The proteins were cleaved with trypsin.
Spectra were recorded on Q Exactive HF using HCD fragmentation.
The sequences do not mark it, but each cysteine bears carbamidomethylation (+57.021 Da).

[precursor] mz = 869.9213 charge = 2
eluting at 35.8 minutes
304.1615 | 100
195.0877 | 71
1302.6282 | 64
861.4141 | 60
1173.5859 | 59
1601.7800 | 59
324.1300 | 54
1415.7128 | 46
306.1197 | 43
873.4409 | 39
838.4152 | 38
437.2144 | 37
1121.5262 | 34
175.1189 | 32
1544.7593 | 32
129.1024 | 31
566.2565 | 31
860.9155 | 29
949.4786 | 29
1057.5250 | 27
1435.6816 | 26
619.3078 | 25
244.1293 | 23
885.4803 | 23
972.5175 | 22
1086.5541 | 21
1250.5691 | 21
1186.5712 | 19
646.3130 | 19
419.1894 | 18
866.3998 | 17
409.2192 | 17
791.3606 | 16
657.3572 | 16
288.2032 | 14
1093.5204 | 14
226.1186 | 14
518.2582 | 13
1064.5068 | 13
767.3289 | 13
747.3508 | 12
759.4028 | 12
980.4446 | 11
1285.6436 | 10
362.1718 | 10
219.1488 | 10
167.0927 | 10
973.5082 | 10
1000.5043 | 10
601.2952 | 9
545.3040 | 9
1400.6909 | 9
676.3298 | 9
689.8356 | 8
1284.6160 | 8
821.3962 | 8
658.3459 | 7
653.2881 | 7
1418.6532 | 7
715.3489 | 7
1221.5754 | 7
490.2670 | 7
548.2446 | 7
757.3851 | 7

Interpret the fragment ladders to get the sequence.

A neutral mass of 1737.828 Da follows from the precursor at m/z 869.9213 with charge 2+.

With water plus a proton (19.018) as the starting point, the y ladder from the C-terminus reads:
y1 175.1189: +156.1011 = R
y2 304.1615: +129.0426 = E
y3 419.1894: +115.0279 = D
y4 518.2582: +99.0688 = V
y5 646.3130: +128.0548 = Q
y6 759.4028: +113.0898 = L/I
y7 873.4409: +114.0381 = N
y8 972.5175: +99.0766 = V
y9 1086.5541: +114.0366 = N
y10 1173.5859: +87.0318 = S
y11 1302.6282: +129.0423 = E
y12 1415.7128: +113.0846 = L/I
y13 1544.7593: +129.0465 = E
y14 1601.7800: +57.0207 = G
End of the y ladder to MH+: 137.06 = H

For the b series, read from the N-terminus and start from a proton (1.007):
b2 195.0877: +194.0804 = a gap (could be G + H, in either order)
b3 324.1300: +129.0423 = E
b4 437.2144: +113.0844 = L/I
b5 566.2565: +129.0421 = E
b6 653.2881: +87.0316 = S
b7 767.3289: +114.0408 = N
b8 866.3998: +99.0709 = V
b9 980.4446: +114.0448 = N
b10 1093.5204: +113.0758 = L/I
b11 1221.5754: +128.0550 = Q
b13 1435.6816: +214.1062 = a gap (could be D + V, in either order)
Whole peptide (MH+, less water) minus the last b ion: 285.14 = a gap (could be E + R, or V + W, in either order)

Answer: the peptide is HGEIESNVNLQVDER, with calculated mass 1737.828 Da. Telling L from I takes more than these masses.

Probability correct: 99%
Ions assigned: 167.0927 [a2] | 175.1189 [y1] | 195.0877 [b2] | 304.1615 [y2] | 306.1197 [b3-H2O] | 324.1300 [b3] | 409.2192 [a4] | 419.1894 [y3] | 437.2144 [b4] | 518.2582 [y4] | 548.2446 [b5-H2O] | 566.2565 [b5] | 646.3130 [y5] | 653.2881 [b6] | 759.4028 [y6] | 767.3289 [b7] | 860.9155 [precursor-H2O++] | 861.4141 [precursor-NH3++] | 866.3998 [b8] | 873.4409 [y7] | 972.5175 [y8] | 980.4446 [b9] | 1086.5541 [y9] | 1093.5204 [b10] | 1173.5859 [y10] | 1221.5754 [b11] | 1284.6160 [y11-H2O] | 1302.6282 [y11] | 1415.7128 [y12] | 1418.6532 [b13-NH3] | 1435.6816 [b13] | 1544.7593 [y13] | 1601.7800 [y14]